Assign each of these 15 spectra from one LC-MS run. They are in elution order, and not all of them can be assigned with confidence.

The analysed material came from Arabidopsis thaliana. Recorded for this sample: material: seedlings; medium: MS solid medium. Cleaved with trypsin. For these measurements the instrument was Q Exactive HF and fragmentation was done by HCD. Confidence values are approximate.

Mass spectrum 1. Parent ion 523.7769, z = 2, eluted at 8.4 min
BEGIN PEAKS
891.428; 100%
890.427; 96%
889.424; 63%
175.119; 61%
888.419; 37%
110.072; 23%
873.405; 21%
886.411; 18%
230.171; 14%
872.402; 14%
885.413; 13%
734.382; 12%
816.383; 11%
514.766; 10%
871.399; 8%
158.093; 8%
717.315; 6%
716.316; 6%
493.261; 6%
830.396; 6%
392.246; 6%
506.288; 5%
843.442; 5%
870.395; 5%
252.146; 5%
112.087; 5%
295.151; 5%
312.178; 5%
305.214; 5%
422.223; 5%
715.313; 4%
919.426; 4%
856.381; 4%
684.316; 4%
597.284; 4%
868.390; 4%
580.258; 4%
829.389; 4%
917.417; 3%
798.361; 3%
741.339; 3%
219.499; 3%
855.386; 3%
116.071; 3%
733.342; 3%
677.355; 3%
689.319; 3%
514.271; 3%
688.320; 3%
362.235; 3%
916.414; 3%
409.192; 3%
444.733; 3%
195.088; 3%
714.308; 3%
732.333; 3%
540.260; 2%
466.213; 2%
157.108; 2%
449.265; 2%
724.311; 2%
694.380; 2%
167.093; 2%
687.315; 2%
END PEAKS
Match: (+304.21)-GSGGGGGHR selected as M+1 - confident
Elemental formula: C35[13C]7H69N15[15N]2O14
Measured neutral mass: 1045.539 Da (M+1 peak)
Matched peaks: 175.119: y1; 110.072: imm H; 734.382: b7; 514.766: prec-NH3^2+; 158.093: y1-NH3; 506.288: b3; 112.087: imm R-NH3; 295.151: y2-NH3; 312.178: y2; 305.214: whole tag; 684.316: y8; 597.284: y7; 580.258: y7-NH3; 677.355: b6; 514.271: prec-H2O^2+; 362.235: b1; 409.192: y4-NH3; 540.260: y6; 466.213: y5-NH3; 157.108: y1-H2O; 449.265: b2

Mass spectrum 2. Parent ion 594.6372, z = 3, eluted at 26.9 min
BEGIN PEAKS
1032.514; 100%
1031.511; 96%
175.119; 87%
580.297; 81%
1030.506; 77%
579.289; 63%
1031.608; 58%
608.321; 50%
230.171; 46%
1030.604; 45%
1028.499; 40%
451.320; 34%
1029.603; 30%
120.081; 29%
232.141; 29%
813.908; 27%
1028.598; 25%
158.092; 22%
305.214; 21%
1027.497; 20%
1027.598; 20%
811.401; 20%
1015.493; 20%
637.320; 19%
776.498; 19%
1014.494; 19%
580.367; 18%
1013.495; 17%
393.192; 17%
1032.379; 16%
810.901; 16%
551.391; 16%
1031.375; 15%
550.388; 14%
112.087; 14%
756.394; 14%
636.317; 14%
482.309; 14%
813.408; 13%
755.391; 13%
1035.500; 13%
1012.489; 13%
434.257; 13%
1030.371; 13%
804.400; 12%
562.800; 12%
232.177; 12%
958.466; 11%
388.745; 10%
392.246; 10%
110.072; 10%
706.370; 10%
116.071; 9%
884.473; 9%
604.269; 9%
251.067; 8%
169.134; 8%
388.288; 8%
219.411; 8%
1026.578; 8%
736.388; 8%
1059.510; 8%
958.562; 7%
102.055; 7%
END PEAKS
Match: (+304.21)-IC(+57.02)RNESINEEGR selected as M+1 - possible
Measured neutral mass: 1780.890 Da (M+1 peak)
Matched peaks: 175.119: y1; 232.141: y2; 158.092: y1-NH3; 305.214: whole tag; 112.087: imm R-NH3; 804.400: y7; 604.269: y5; 102.055: imm E

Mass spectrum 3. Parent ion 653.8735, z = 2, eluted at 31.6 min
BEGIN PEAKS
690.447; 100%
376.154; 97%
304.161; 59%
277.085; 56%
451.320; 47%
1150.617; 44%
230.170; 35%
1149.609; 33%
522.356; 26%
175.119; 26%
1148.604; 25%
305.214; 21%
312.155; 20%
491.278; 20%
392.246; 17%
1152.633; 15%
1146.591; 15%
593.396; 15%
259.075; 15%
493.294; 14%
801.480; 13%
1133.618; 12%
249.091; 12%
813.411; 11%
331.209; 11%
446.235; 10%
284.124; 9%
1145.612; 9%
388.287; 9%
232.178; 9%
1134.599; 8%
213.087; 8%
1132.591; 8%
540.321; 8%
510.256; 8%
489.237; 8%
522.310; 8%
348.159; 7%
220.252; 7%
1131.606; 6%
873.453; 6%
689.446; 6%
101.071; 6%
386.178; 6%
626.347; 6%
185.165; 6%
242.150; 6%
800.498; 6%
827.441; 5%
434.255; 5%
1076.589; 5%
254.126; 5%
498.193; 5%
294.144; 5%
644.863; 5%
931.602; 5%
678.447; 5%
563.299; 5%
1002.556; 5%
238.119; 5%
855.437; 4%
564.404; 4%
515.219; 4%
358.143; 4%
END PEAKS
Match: M(+15.99)EVLQPAAK(+304.21) - confident
Elemental formula: C51[13C]7H100N12[15N]2O17S
Measured neutral mass: 1305.732 Da
Matched peaks: 690.447: y4; 376.154: b3; 277.085: b2; 451.320: y1; 522.356: y2; 305.214: whole tag; 312.155: b3-CH4SO; 593.396: y3; 259.075: b2-H2O; 801.480: y5-NH3; 249.091: a2; 213.087: b2-CH4SO; 489.237: b4; 348.159: a3; 101.071: imm Q; 242.150: int(LQ); 644.863: prec-H2O^2+; 358.143: b3-H2O

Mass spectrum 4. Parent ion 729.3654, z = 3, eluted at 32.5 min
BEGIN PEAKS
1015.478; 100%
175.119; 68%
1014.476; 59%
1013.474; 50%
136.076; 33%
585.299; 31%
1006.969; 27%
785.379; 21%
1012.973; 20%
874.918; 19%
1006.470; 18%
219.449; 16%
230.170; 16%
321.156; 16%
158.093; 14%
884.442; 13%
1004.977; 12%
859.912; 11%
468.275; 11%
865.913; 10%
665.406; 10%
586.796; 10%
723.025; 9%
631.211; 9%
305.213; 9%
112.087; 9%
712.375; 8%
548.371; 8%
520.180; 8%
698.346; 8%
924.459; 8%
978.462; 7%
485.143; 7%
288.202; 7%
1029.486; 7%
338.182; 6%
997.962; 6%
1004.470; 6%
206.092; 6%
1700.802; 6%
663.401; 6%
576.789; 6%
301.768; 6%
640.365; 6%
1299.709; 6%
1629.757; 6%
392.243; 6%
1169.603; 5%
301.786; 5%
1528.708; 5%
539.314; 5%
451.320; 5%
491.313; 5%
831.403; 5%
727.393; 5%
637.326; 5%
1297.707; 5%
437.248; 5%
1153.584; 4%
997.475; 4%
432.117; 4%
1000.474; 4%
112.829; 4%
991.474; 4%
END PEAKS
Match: (+304.21)-YATSSSDREVSSSSVYR selected as M+1 - confident
Elemental formula: C85[13C]7H146N24[15N]2O35
Measured neutral mass: 2185.074 Da (M+1 peak)
Matched peaks: 175.119: y1; 136.076: imm Y; 585.299: y10^2+; 785.379: y7; 874.918: b14^2+; 321.156: y2-NH3; 158.093: y1-NH3; 884.442: y8; 468.275: b1; 865.913: b14-H2O^2+; 586.796: b8^2+; 723.025: prec-H2O^3+; 305.213: whole tag; 112.087: imm R-NH3; 698.346: y6; 924.459: b15^2+; 338.182: y2; 576.789: y10-NH3^2+; 640.365: b3; 1169.603: y10; 539.314: b2; 831.403: b13^2+; 727.393: b4; 437.248: y3; 997.475: b16-NH3^2+

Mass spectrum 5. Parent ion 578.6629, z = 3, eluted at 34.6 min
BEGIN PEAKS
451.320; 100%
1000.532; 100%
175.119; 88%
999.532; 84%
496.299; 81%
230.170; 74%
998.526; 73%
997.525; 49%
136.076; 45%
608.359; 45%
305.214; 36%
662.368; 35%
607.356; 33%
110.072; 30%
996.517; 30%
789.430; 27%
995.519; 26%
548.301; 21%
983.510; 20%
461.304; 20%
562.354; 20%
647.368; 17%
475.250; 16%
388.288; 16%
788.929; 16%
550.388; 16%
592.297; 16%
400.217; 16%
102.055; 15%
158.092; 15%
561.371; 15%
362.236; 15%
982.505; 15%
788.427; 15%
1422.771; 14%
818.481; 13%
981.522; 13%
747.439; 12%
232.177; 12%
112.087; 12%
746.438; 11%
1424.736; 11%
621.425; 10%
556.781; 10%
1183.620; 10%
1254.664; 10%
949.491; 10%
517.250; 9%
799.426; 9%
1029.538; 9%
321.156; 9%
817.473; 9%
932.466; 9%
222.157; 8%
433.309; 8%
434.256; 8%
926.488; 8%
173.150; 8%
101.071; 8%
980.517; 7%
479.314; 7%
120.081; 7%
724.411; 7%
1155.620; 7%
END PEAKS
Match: (+304.21)-REETEYAVK(+304.21) selected as M+1 - probable
Elemental formula: C64[13C]14H127N15[15N]4O24
Measured neutral mass: 1732.967 Da (M+1 peak)
Matched peaks: 451.320: y1; 136.076: imm Y; 305.214: whole tag; 475.250: b5^2+; 550.388: y2; 592.297: b7^2+; 102.055: imm E; 112.087: imm R-NH3; 621.425: y3; 556.781: b6^2+; 1254.664: y8-H2O; 949.491: b5; 932.466: b5-NH3; 433.309: y1-H2O

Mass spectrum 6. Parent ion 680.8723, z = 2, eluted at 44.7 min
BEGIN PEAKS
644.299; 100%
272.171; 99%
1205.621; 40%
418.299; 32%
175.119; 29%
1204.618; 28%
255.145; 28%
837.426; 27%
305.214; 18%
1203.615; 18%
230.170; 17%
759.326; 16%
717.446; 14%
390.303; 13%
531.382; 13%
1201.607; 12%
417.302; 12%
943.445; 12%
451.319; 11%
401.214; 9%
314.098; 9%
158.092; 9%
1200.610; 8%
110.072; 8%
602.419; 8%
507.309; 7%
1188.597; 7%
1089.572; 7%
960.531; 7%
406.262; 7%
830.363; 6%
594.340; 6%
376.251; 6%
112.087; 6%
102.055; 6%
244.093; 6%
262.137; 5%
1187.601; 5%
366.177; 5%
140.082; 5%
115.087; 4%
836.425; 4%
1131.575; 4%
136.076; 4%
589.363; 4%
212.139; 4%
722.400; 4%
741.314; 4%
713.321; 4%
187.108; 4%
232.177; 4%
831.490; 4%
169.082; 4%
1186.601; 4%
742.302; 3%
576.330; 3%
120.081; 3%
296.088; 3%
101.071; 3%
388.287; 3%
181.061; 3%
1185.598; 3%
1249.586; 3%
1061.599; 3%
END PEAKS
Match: (+304.21)-ILAN(+0.98)GGEEPR - confident
Elemental formula: C52[13C]7H98N14[15N]2O20
Measured neutral mass: 1359.730 Da
Matched peaks: 644.299: y6; 272.171: y2; 418.299: b1; 175.119: y1; 255.145: y2-NH3; 305.214: whole tag; 759.326: y7; 717.446: b4; 390.303: a1; 531.382: b2; 943.445: y9; 401.214: y3; 158.092: y1-NH3; 602.419: b3; 1089.572: b8; 960.531: b7; 830.363: y8; 112.087: imm R-NH3; 102.055: imm E; 244.093: int(AN(+0.98)G); 741.314: y7-H2O; 831.490: b6; 742.302: y7-NH3

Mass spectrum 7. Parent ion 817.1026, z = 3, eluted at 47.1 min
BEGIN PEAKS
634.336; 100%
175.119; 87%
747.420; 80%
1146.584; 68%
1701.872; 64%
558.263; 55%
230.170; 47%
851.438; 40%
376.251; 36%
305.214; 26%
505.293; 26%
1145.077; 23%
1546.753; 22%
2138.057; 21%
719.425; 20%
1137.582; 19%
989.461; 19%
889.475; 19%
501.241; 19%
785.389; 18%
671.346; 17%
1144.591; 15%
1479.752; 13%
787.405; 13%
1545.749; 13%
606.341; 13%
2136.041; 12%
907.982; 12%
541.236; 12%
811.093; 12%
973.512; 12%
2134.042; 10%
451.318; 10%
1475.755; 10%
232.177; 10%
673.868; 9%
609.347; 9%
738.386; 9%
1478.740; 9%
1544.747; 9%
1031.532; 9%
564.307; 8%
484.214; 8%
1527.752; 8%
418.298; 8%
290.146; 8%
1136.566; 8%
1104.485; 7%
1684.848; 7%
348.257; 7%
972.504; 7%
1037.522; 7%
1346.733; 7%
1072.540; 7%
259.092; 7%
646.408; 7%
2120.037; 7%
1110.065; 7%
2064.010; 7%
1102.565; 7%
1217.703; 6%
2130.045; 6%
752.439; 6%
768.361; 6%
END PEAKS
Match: (+304.21)-AEEIPEEEK(+304.21)NIGPNDR selected as M+1 - confident
Elemental formula: C92[13C]14H172N24[15N]4O37
Measured neutral mass: 2448.286 Da (M+1 peak)
Matched peaks: 634.336: b3; 175.119: y1; 747.420: b4; 1701.872: y12; 558.263: y5; 851.438: y12^2+; 376.251: b1; 305.214: whole tag; 505.293: b2; 719.425: a4; 1137.582: b15^2+; 889.475: b10^2+; 501.241: y4; 785.389: y7; 671.346: y6; 606.341: a3; 907.982: y13^2+; 541.236: y5-NH3; 811.093: prec-NH3^3+; 973.512: b6; 673.868: y9^2+; 609.347: y8^2+; 738.386: y10^2+; 1031.532: int(PEEEK(+304.21)N); 484.214: y4-NH3; 290.146: y2; 1684.848: y12-NH3; 348.257: a1; 972.504: y14^2+; 1346.733: y9; 259.092: int(EE); 1102.565: b7; 768.361: y7-NH3

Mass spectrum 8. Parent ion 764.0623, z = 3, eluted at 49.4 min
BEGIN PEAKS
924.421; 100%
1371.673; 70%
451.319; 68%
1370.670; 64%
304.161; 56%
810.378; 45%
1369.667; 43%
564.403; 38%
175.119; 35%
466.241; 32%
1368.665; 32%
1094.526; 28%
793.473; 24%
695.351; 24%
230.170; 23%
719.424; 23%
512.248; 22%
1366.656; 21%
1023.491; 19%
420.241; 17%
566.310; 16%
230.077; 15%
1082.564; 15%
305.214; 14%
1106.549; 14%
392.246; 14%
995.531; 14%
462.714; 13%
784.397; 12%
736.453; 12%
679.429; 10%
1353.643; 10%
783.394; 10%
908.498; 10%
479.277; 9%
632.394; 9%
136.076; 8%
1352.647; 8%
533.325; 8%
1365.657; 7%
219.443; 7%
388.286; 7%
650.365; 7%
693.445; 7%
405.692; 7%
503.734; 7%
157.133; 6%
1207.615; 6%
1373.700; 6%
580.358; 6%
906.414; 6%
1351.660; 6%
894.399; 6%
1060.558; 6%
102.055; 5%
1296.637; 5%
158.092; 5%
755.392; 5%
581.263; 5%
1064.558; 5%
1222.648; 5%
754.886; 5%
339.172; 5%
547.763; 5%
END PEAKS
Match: (+304.21)-SSSEDNVAISSDGGDLK(+304.21) selected as M+1 - confident
Elemental formula: C82[13C]14H159N21[15N]4O38
Measured neutral mass: 2289.165 Da (M+1 peak)
Matched peaks: 924.421: b6; 451.319: y1; 810.378: b5; 564.403: y2; 1094.526: b8; 793.473: y5; 695.351: b4; 719.424: y4-NH3; 1023.491: b7; 566.310: b3; 230.077: int(DN); 1082.564: y8; 305.214: whole tag; 392.246: b1; 995.531: y7; 736.453: y4; 679.429: y3; 908.498: y6; 479.277: b2; 1207.615: b9; 906.414: b6-H2O; 102.055: imm E; 1064.558: y8-H2O

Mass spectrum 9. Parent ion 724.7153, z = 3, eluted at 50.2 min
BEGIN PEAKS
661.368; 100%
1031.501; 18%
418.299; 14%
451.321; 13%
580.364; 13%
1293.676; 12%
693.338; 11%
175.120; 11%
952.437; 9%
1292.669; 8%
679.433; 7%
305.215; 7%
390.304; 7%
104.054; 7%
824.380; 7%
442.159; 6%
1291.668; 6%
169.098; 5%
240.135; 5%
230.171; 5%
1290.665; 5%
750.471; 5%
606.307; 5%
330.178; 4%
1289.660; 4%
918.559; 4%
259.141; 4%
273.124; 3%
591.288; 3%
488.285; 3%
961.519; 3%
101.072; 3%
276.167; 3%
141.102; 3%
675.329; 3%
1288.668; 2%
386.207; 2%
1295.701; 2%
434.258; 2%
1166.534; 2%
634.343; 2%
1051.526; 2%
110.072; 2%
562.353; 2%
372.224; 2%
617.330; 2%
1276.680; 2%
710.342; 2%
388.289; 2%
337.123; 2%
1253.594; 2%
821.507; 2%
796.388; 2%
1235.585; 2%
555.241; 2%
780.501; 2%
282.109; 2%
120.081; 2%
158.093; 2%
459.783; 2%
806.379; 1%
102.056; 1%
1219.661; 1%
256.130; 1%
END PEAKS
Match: (+304.21)-EGDSMQVDSPAAVEK(+304.21) selected as M+1 - confident
Elemental formula: C79[13C]14H153N19[15N]4O33S
Measured neutral mass: 2171.124 Da (M+1 peak)
Matched peaks: 451.321: y1; 580.364: y2; 693.338: b4; 952.437: b6; 679.433: y3; 305.215: whole tag; 104.054: imm M; 824.380: b5; 240.135: int(PAA); 750.471: y4; 606.307: b3; 918.559: y6; 101.072: imm Q; 675.329: b4-H2O; 434.258: b1; 1166.534: b8; 562.353: y2-H2O; 821.507: y5; 796.388: a5; 459.783: y6^2+; 102.056: imm E; 256.130: int(SPA)

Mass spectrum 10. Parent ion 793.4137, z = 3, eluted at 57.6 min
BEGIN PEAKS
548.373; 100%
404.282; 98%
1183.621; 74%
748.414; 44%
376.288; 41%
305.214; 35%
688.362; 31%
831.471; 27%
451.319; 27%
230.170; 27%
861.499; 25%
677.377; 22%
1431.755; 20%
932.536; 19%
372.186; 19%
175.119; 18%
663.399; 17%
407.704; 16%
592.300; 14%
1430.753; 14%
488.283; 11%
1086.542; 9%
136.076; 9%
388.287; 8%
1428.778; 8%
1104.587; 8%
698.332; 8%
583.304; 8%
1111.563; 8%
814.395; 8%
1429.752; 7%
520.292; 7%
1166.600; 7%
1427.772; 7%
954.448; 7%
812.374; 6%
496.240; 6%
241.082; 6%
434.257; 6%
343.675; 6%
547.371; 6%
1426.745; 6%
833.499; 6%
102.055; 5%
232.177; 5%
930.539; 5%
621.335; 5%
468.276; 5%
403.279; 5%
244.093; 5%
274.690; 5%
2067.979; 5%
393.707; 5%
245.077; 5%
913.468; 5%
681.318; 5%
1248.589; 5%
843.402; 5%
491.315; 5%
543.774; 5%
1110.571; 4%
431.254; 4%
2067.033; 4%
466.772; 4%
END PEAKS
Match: (+304.21)-YDDNAAVVIDQEGNPK(+304.21), carrying a sodium ion in place of a proton (+21.982 Da) at an undetermined site - probable
Measured neutral mass: 2377.219 Da
Matched peaks: 548.373: y2; 305.214: whole tag; 451.319: y1; 136.076: imm Y; 698.332: b3; 583.304: b2; 954.448: b6; 812.374: b4; 102.055: imm E; 468.276: b1; 274.690: y2^2+

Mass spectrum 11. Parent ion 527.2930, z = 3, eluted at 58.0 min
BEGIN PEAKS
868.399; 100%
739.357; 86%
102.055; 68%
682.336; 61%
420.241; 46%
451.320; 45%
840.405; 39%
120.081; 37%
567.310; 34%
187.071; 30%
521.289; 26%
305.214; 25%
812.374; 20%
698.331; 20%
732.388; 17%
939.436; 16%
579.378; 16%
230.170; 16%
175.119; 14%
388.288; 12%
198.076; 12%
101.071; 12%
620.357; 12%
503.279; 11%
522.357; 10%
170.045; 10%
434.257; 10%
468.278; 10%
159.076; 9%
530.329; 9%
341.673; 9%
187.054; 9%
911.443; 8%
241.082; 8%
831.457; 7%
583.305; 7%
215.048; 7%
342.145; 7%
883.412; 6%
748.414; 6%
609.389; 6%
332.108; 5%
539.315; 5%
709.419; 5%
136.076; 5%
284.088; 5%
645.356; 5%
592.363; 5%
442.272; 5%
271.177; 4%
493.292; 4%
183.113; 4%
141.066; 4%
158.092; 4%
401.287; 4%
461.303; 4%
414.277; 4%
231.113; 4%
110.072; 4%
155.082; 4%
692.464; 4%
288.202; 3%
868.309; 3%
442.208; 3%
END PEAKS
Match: (+304.21)-ESVQVSDEILR selected as M+1 - probable
Elemental formula: C61[13C]7H116N16[15N]2O24
Measured neutral mass: 1578.857 Da (M+1 peak)
Matched peaks: 102.055: imm E; 521.289: b2; 305.214: whole tag; 732.388: y6; 175.119: y1; 101.071: imm Q; 620.357: b3; 503.279: b2-H2O; 434.257: b1; 530.329: y4; 831.457: y7; 748.414: b4; 645.356: y5; 592.363: a3; 271.177: y2-NH3; 493.292: a2; 158.092: y1-NH3; 401.287: y3; 288.202: y2

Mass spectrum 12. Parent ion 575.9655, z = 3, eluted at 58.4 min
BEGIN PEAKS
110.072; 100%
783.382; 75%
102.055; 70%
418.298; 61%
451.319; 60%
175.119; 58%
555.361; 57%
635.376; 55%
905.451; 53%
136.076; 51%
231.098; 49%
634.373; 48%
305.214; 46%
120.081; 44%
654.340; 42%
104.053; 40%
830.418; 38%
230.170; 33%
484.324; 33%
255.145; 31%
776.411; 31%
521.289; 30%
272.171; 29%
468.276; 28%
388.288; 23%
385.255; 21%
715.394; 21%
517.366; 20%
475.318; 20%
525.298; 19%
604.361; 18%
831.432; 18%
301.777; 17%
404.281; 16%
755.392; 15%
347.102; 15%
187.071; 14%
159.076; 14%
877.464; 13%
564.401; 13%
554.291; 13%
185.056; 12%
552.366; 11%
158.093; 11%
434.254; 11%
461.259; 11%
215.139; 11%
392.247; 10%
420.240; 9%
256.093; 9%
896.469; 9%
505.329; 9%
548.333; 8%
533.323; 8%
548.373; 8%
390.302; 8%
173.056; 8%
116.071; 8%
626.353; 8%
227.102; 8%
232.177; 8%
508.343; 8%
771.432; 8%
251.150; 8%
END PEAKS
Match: (+304.21)-YGEEIN(+0.98)C(+57.02)AVIPR - probable
Elemental formula: C69[13C]7H121N17[15N]2O24S
Measured neutral mass: 1724.875 Da
Matched peaks: 783.382: b4; 102.055: imm E; 175.119: y1; 555.361: y5; 136.076: imm Y; 305.214: whole tag; 654.340: b3; 830.418: y7; 484.324: y4; 255.145: y2-NH3; 272.171: y2; 468.276: b1; 385.255: y3; 715.394: y6; 525.298: b2; 755.392: a4; 347.102: int(N(+0.98)C(+57.02)A); 158.093: y1-NH3; 896.469: b5

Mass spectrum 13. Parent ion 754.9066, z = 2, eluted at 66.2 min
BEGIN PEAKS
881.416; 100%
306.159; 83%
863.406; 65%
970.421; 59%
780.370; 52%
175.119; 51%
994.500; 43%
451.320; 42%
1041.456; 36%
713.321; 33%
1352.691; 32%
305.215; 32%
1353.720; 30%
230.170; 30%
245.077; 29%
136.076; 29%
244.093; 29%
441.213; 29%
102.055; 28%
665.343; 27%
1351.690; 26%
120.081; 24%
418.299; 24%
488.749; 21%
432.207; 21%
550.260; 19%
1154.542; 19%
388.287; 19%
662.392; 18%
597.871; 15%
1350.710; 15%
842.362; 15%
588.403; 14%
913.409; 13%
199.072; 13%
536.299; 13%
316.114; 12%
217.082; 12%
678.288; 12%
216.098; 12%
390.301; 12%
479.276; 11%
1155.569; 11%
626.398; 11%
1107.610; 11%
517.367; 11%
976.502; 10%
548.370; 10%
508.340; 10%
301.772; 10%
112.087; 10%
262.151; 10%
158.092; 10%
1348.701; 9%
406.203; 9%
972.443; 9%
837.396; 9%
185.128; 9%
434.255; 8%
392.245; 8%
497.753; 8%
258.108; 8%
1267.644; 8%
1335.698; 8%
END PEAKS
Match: (+304.21)-IVAIEGAEDMR selected as M+1 - confident
Elemental formula: C58[13C]7H111N15[15N]2O21S
Measured neutral mass: 1507.799 Da (M+1 peak)
Matched peaks: 306.159: y2; 175.119: y1; 305.215: whole tag; 102.055: imm E; 418.299: b1; 588.403: b3; 678.288: y6; 390.301: a1; 517.367: b2; 112.087: imm R-NH3; 158.092: y1-NH3

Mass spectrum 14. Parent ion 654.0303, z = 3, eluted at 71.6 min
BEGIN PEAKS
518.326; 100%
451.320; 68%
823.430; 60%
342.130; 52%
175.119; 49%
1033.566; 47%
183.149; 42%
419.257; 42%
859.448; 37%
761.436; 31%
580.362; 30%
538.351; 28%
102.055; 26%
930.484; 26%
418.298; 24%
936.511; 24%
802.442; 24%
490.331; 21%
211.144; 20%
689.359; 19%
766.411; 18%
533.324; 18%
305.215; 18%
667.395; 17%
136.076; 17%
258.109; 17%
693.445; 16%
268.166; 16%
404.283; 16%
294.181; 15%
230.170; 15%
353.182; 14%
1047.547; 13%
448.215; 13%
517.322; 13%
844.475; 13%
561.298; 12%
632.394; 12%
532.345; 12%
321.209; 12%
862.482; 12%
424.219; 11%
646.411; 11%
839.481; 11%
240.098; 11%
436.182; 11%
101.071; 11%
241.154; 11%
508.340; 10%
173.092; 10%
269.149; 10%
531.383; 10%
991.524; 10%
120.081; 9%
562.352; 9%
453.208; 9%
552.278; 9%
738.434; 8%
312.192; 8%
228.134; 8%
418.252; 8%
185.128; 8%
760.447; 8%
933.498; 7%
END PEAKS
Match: (+304.21)-IIDDTEQM(+15.99)LEK(+304.21) selected as M+1 - confident
Elemental formula: C72[13C]14H145N15[15N]4O29S
Measured neutral mass: 1959.069 Da (M+1 peak)
Matched peaks: 451.320: y1; 761.436: b4; 580.362: y2; 102.055: imm E; 418.298: b1; 305.215: whole tag; 693.445: y3; 844.475: b5-H2O; 862.482: b5; 646.411: b3; 101.071: imm Q; 531.383: b2; 991.524: b6; 562.352: y2-H2O

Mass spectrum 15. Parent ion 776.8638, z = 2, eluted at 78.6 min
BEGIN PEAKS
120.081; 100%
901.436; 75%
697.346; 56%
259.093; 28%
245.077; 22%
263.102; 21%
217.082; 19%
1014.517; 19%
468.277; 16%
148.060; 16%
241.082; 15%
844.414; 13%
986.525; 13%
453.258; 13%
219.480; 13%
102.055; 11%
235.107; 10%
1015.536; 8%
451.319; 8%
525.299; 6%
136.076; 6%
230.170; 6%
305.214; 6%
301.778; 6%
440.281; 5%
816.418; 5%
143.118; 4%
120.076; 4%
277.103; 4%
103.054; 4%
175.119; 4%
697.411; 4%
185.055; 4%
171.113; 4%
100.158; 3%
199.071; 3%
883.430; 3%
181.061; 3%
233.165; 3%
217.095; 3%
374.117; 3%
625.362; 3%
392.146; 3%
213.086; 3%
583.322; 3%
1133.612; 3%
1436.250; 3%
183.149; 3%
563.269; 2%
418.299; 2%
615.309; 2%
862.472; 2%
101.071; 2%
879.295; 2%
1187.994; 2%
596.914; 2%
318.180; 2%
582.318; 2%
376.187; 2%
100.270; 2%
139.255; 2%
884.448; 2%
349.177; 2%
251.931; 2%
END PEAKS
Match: (+304.21)-YGGDFGLFDEE - confident
Elemental formula: C65[13C]7H98N12[15N]2O24
Measured neutral mass: 1551.713 Da
Matched peaks: 120.081: imm F; 901.436: b6; 697.346: b4; 259.093: y2-H2O; 245.077: int(DE); 263.102: int(DF); 217.082: int(DE-CO); 1014.517: b7; 468.277: b1; 148.060: y1; 844.414: b5; 986.525: a7; 102.055: imm E; 235.107: int(DF-CO); 525.299: b2; 136.076: imm Y; 305.214: whole tag; 440.281: a1; 816.418: a5; 143.118: int(GL-CO); 277.103: y2; 171.113: int(GL); 883.430: b6-H2O; 374.117: y3-H2O; 392.146: int(FDE); 318.180: int(FGL); 582.318: b3; 376.187: int(LFD)